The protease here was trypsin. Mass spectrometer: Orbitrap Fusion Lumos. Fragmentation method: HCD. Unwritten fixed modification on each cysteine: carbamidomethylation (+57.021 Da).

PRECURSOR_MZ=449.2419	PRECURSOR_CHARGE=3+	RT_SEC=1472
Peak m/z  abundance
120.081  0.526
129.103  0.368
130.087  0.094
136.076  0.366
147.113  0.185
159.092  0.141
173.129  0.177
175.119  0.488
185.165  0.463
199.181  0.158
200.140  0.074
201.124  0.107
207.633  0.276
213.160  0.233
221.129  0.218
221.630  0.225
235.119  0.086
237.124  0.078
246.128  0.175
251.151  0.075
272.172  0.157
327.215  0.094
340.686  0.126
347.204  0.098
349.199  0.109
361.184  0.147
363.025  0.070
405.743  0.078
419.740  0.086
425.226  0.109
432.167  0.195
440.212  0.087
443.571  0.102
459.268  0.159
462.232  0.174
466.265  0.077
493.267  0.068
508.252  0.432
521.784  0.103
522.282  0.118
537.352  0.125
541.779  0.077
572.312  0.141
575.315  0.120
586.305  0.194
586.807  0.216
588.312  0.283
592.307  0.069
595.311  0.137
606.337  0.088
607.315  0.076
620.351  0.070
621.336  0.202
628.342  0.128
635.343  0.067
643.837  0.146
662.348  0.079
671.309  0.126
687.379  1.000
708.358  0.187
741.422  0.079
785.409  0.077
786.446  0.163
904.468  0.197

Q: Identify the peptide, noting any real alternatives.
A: RREPWLFGER
Probability: 0.99
Next best: none close

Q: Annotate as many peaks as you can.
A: 120.081 (imm. F) | 159.092 (imm. W) | 175.119 (y1) | 221.630 (b3++) | 361.184 (y3) | 419.740 (b6++) | 425.226 (b3-NH3) | 443.571 (precursor-NH3+++) | 493.267 (b7++) | 508.252 (y4) | 521.784 (b8++) | 522.282 (b4-NH3) | 586.305 (b9++) | 586.807 (b9++ 13C) | 595.311 (y9++) | 621.336 (y5) | 708.358 (b5-NH3) | 904.468 (y7)